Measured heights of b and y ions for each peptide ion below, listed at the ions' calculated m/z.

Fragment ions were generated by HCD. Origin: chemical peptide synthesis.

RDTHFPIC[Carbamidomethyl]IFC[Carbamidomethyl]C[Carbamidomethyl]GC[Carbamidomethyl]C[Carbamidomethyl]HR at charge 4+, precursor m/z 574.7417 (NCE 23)
175.119 [5.0](y1)  255.625 [17.0](b4++)  272.135 [3.0](b2)  312.178 [1.0](y2)  316.623 [1.0](y4++)  329.159 [39.0](b5++)  345.134 [2.0](y5++)  377.685 [6.0](b6++)  425.149 [3.0](y6++)  429.882 [2.0](b10+++)
434.227 [11.0](b7++)  472.209 [4.0](y3)  477.173 [2.0](y10+++)  483.225 [2.0](b11+++)  505.165 [4.0](y7++)  510.242 [46.0](b4)  514.243 [9.0](b8++)  547.219 [100.0](y12+++)  570.785 [12.0](b9++)  578.699 [9.0](y8++)
596.242 [28.0](y13+++)  632.239 [2.0](y4)  635.241 [8.0](y9++)  644.319 [8.0](b10++)  657.310 [48.0](b5)  675.610 [8.0](y15+++)  689.261 [6.0](y5)  715.256 [37.0](y10++)  724.334 [3.0](b11++)  771.798 [11.0](y11++)
820.325 [90.0](y12++)  832.860 [2.0](b13++)  867.447 [2.0](b7)  893.859 [4.0](y13++)  1009.322 [5.0](y7)  1156.390 [3.0](y8)

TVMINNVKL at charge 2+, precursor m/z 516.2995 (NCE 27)
132.102 [10.0](y1)  201.123 [51.0](b2)  260.197 [6.0](y2)  332.164 [9.0](b3)  416.241 [8.0](y7++)  450.752 [6.0](b8++)  473.308 [3.0](y4)  587.351 [15.0](y5)  700.435 [23.0](y6)  831.476 [100.0](y7)
930.544 [3.0](y8)

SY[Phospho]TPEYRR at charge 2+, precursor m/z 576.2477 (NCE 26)
175.119 [13.0](y1)  331.069 [15.0](b2)  331.220 [4.0](y2)  360.693 [100.0](y5++)  411.217 [84.0](y6++)  432.117 [31.0](b3)  494.283 [22.0](y3)  532.732 [7.0](y7++)  623.326 [4.0](y4)  658.212 [9.0](b5)
720.379 [17.0](y5)  977.376 [9.0](b7)

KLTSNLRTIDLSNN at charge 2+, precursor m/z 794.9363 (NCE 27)
133.061 [13.6](y1)  242.186 [18.2](b2)  247.104 [31.8](y2)  334.136 [22.7](y3)  343.234 [4.5](b3)  447.220 [18.2](y4)  562.247 [9.1](y5)  571.830 [31.8](b10++)  628.372 [100.0](b11++)  671.888 [22.7](b12++)
728.910 [68.2](b13++)  813.494 [9.1](b7)  932.480 [9.1](y8)  1027.626 [18.2](b9)  1142.653 [27.3](b10)  1246.639 [9.1](y11)  1255.737 [13.6](b11)  1347.686 [31.8](y12)  1460.770 [13.6](y13)